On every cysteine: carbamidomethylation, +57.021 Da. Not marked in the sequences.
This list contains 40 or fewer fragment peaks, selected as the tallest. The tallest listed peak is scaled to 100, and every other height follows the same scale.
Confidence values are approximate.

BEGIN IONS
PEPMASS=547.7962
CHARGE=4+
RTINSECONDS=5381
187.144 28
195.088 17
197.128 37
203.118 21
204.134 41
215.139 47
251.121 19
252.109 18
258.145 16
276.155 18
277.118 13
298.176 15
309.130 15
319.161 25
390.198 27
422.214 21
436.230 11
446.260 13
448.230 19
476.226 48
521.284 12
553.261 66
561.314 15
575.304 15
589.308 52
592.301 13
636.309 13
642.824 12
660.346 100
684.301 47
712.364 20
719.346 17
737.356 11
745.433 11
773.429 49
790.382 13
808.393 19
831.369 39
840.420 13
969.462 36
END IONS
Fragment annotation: 660.35 -> b7-H2O, 589.31 -> b6-H2O, 773.43 -> b8-H2O, 476.23 -> b5-H2O, 215.14 -> a2, 969.46 -> y8, 712.36 -> y6, 276.16 -> y2, 252.11 -> int(GGH), 258.15 -> y2-H2O, 575.30 -> y5, 592.30 -> y10(2+), 446.26 -> y4, 840.42 -> y7, 642.82 -> y11(2+)
Shortlist:
1. EIGGHLAILTTIEQHEAVEK, highly likely, 90%
Formula: C96H158N26O32; Monoisotopic mass: 2187.1535 Da; Matched intensity: 45%; Bonds covered: 8 of 19; From protein: C-type lectin domain-containing protein (LOC127366840, A0A8C4DX03); Position in protein: 106-125; Residues the ladder does not order: E1-L9, T11-I12, A17-V18, E19-K20
Looks chimeric with: GHNLVDTAFMYADGK/3 at m/z 546.92, with 195.09 -> b2, 204.13 -> y2, 309.13 -> b3, 319.16 -> y3, 390.20 -> y4, 422.21 -> b4, 521.28 -> b5, 553.26 -> y5, 636.31 -> b6, 684.30 -> y6, 737.36 -> b7, 808.39 -> b8, 831.37 -> y7

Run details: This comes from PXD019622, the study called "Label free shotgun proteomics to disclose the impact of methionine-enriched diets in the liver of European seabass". The material is from Dicentrarchus labrax. European seabass juveniles were fed plant-based diets with four dietary methionine levels (0.77%, 1%, 1.36% and 1.66% w/w; 1% is the reference diet) for 85 days in triplicate tanks. Liver proteomes of three fish per tank (nine per diet) were compared by label-free shotgun proteomics to assess the hepatic response to methionine supplementation. Proteolytic enzyme: trypsin. Analysis was carried out on Q Exactive.